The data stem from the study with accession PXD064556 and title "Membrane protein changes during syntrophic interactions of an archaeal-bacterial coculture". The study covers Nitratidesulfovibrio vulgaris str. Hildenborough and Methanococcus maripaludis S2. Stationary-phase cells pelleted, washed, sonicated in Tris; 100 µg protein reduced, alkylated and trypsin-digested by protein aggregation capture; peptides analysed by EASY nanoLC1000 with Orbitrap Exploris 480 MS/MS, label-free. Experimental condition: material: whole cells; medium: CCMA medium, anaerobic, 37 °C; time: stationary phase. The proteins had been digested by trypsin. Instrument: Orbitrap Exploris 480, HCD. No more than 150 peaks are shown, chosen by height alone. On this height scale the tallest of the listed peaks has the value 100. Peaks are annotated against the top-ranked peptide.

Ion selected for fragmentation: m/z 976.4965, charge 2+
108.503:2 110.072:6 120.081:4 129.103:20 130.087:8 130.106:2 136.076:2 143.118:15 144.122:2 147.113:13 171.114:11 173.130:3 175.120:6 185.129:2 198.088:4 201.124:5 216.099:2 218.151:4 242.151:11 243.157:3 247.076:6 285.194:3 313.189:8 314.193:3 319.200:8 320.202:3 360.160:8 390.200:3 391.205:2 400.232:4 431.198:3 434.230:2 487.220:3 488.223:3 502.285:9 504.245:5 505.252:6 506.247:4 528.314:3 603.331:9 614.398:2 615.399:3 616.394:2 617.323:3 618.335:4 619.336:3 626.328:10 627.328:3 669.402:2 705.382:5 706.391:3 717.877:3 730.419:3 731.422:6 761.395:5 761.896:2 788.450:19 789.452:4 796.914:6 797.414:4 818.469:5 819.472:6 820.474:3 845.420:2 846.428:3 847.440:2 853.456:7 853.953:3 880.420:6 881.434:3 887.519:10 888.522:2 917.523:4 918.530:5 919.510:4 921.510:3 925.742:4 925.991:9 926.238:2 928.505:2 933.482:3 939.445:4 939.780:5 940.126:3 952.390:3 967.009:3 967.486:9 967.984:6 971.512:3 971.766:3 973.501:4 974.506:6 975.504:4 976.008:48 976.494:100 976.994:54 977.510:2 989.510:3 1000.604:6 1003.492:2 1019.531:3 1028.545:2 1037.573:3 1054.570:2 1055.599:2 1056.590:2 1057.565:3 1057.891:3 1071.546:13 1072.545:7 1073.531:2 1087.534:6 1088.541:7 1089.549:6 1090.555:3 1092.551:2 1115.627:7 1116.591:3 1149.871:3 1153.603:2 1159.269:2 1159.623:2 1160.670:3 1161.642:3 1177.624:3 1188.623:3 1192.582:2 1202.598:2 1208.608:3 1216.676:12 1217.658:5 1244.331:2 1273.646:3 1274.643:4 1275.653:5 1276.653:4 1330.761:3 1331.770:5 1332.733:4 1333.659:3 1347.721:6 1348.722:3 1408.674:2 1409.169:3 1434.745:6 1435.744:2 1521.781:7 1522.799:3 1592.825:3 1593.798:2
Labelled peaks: y1 at 175.120, y4 at 502.285, y5 at 603.331, y6 at 731.422, y7 at 788.450, y8 at 887.519, y9 at 1000.604, y10 at 1115.627, y11 at 1216.676, y12 at 1347.721, y13 at 1434.745, y13 2+ at 717.877, y14 at 1521.781, y14 2+ at 761.395, y15 at 1592.825, y15 2+ at 796.914, y16 2+ at 853.456, b2 at 247.076, b3 at 360.160, b4 at 431.198, b9 at 952.390, b17-H2O 2+ at 880.420, parent-H2O 2+ at 967.486, parent 2+ at 976.494, int VGK at 285.194, y14 2+ isotope at 761.896, y7 isotope at 789.452, y15 2+ isotope at 797.414, y16 2+ isotope at 853.953, y8 isotope at 888.522, parent-H2O 2+ isotope at 967.984, parent 2+ isotope at 976.994, y12 isotope at 1348.722, y13 isotope at 1435.744
Ranked matches:
* MDIASSMTDLVGKTPMVR, probability 99%
Mods: none
Calculated monoisotopic mass: 1950.9577 Da
Error: +10.6 ppm
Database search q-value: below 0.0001
Protein match: Cysteine synthase (cysK, Q72EB5)
Position in protein: 1-18
Protein's organism: Nitratidesulfovibrio vulgaris
Precursor neutral mass: 1950.978 Da
Stretches of unproven order: M1-D2, P15-V17